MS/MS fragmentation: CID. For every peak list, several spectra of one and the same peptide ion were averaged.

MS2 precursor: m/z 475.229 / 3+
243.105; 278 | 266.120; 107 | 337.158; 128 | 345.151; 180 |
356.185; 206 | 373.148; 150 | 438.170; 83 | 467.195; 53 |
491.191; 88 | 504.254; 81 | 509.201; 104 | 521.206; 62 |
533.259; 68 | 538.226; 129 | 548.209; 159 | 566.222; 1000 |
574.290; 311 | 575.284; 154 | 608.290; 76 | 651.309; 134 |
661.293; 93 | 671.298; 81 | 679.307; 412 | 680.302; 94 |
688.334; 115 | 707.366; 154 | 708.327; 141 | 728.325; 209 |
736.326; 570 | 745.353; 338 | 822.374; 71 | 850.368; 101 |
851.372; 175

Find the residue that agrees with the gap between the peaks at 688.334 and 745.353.
Here the gap is 57.019, a match for glycine (G) with its residue mass of 57.021.

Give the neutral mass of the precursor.
1422.665 Da, calculated as (m/z − 1.00728) × 3.

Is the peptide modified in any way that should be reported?
No, none.

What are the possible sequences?
#1 GAHAGDGLGNAFLSH (0.99)

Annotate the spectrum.
  243.105 y2
  266.120 b3
  337.158 b4
  356.185 y3
  491.191 b6-H2O
  509.201 b6
  538.226 a7
  548.209 b7-H2O
  566.222 b7
  574.290 y5
  575.284 y5 isotope
  651.309 a8
  661.293 b8-H2O
  671.298 y6-NH3
  679.307 b8
  680.302 b8 isotope
  688.334 y6
  708.327 a9
  728.325 y7-NH3
  736.326 b9
  745.353 y7
  822.374 a10
  850.368 b10

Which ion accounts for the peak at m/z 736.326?
The annotation at m/z 736.326 is b9, which stands for the first 9 residues (GAHAGDGLG), charge 1+.